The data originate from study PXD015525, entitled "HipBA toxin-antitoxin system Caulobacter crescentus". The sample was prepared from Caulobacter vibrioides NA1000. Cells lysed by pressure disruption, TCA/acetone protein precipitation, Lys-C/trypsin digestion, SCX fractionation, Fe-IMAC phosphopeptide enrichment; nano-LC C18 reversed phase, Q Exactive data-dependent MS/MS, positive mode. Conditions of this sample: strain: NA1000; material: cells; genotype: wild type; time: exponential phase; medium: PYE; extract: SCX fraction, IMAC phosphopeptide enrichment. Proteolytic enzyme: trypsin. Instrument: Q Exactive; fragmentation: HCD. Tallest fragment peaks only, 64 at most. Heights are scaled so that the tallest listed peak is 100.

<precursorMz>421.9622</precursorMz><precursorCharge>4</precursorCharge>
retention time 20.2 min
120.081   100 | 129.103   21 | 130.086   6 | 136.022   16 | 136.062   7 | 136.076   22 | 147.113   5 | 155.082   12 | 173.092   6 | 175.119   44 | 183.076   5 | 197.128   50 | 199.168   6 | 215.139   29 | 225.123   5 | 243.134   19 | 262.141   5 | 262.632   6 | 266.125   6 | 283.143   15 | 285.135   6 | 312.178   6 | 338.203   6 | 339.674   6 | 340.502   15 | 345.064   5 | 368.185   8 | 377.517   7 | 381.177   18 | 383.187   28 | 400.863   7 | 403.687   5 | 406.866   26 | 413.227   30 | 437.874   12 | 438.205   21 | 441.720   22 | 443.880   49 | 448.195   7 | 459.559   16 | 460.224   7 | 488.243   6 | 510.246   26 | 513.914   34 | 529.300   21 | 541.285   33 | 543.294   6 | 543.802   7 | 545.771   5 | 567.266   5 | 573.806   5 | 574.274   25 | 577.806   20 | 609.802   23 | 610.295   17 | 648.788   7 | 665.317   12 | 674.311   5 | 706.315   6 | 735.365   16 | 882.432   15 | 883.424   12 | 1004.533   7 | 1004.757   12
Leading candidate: [Gln->pyro-Glu]-QLLEAGAHFGHQTHR [99%]
Theoretical neutral mass: 1683.8230 Da
Precursor error: -2.0 ppm
Backbone bonds with an ion: 13 of 14
Protein: Small ribosomal subunit protein uS2 (rpsB, B8GWS3)
Residues: 10-24
Taxon: Caulobacter vibrioides
Observed mass: 1683.820 Da
Residues the ladder does not order: Q1-L2
Annotation: y1 = 175.12, y2 = 312.18, y3 = 413.23, y4 = 541.29, y5^2+ = 339.67, y6 = 735.37, y6^2+ = 368.19, y7 = 882.43, y7^2+ = 441.72, y8^2+ = 510.25, y8^3+ = 340.50, y9^2+ = 545.77, y10^2+ = 574.27, y10^3+ = 383.19, y11^2+ = 609.80, y11^3+ = 406.87, y12^2+ = 674.31, b2 = 225.12, b3 = 338.20, y4-18^2+ = 262.14, y4-17^2+ = 262.63, y12-18^2+ = 665.32, a2 = 197.13, int LE-28 = 215.14, int LE = 243.13, int HQ = 266.13, int HF = 285.14, Imm-F = 120.08